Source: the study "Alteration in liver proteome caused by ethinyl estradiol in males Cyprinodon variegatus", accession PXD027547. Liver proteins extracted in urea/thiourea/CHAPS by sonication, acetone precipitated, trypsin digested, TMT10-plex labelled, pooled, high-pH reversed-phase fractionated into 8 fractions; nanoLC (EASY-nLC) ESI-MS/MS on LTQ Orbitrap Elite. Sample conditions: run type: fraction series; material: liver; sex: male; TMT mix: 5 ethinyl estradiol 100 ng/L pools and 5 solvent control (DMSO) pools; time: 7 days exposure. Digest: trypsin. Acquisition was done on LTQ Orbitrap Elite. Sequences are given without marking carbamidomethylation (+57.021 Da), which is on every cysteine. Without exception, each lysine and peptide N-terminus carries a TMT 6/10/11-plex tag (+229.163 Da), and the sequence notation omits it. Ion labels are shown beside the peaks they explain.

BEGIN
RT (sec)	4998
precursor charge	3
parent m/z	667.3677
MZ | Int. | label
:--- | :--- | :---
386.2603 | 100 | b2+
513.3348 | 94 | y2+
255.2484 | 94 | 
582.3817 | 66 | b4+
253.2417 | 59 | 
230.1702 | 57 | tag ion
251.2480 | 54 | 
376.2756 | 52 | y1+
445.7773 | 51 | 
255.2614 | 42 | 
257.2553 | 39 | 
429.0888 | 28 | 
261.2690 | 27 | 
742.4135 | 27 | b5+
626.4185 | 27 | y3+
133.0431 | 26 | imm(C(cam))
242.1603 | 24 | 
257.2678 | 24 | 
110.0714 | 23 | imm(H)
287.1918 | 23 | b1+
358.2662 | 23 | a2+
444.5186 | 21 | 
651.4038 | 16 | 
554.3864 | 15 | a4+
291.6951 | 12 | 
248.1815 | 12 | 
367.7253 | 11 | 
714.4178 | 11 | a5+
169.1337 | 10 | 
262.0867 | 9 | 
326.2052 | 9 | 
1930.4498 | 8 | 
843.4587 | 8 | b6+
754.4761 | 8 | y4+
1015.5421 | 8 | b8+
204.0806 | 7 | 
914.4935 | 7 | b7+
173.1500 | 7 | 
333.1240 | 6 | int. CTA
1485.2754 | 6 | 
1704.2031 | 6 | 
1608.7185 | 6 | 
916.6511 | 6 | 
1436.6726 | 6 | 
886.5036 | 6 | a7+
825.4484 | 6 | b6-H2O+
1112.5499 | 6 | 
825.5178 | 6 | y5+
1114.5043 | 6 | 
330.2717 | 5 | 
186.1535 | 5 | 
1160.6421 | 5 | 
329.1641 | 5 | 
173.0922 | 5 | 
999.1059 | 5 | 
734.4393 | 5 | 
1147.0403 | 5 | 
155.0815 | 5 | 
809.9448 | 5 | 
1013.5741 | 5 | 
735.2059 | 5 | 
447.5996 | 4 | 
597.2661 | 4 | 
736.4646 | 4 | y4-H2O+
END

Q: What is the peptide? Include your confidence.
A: {"GVPVCTATCAQLHK": 0.99}

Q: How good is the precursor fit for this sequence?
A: From the calculated m/z, 667.3656, an error of +3.2 ppm follows.